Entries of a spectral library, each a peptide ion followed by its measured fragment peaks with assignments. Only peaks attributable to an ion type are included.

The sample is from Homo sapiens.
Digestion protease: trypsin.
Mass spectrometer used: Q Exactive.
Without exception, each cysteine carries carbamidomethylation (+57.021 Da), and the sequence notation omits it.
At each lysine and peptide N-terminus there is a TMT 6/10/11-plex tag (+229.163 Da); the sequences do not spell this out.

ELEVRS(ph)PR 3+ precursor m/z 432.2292
112.087|24% imm R-17, 157.108|7% y1-18, 158.092|15% y1-17, 175.118|77% y1, 230.169|61% tag ion,
249.150|24% y4-98(2+), 254.160|7% y2-18, 255.144|13% y2-17, 272.171|79% y2, 331.216|29% a1,
341.192|11% y3-98, 359.212|100% b1, 399.568|9% parent-98(3+), 428.756|10% b5(2+), 444.300|26% a2,
463.268|6% b6-98(2+), 472.296|50% b2, 700.405|26% b4
Estimated confidence: high

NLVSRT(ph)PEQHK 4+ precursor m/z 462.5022
110.071|95% imm H, 112.087|7% imm R-17, 199.107|7% internal PE-28, 227.102|6% internal PE, 230.170|98% tag ion,
257.171|26% y2(2+), 312.686|8% y3-17(2+), 316.218|8% a1, 344.213|51% b1, 376.275|100% y1,
400.252|9% b5(2+), 429.302|16% a2, 434.249|4% y5(2+), 441.771|29% b6-98(2+), 457.296|44% b2,
513.334|30% y2, 554.818|16% b8-98(2+), 556.364|21% b3, 597.337|4% y8-98(2+), 618.849|5% b9-98(2+),
624.365|10% y3-17, 643.398|7% b4
Estimated confidence: high

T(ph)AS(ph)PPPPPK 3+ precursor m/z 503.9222
167.117|10% internal PP-28, 195.112|7% internal PP, 230.170|35% tag ion, 237.167|4% y2(2+), 285.693|21% y3(2+),
334.220|6% y4(2+), 376.274|69% y1, 384.243|8% b2-98, 411.183|9% b1, 473.327|100% y2,
482.220|4% b2, 551.241|99% b3-98, 552.371|3% y3-18, 570.379|63% y3, 648.293|29% b4-98,
667.432|20% y4, 746.269|3% b4
Estimated confidence: high

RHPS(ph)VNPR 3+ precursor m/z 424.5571
110.071|100% imm H, 112.086|25% imm R-17, 158.092|27% y1-17, 175.119|63% y1, 193.639|25% b1(2+),
230.170|47% tag ion, 235.119|14% internal HP, 255.144|57% y2-17, 262.169|14% b2(2+), 272.171|42% y2,
345.205|25% b4-98(2+), 369.187|18% y3-17, 375.170|11% y6(2+), 386.217|38% y3, 386.270|32% b1,
391.897|70% parent-98(3+), 451.760|60% b6-98(2+), 485.282|26% y4, 506.304|44% b2-17, 554.305|23% y5-98,
651.356|57% y6-98
Estimated confidence: high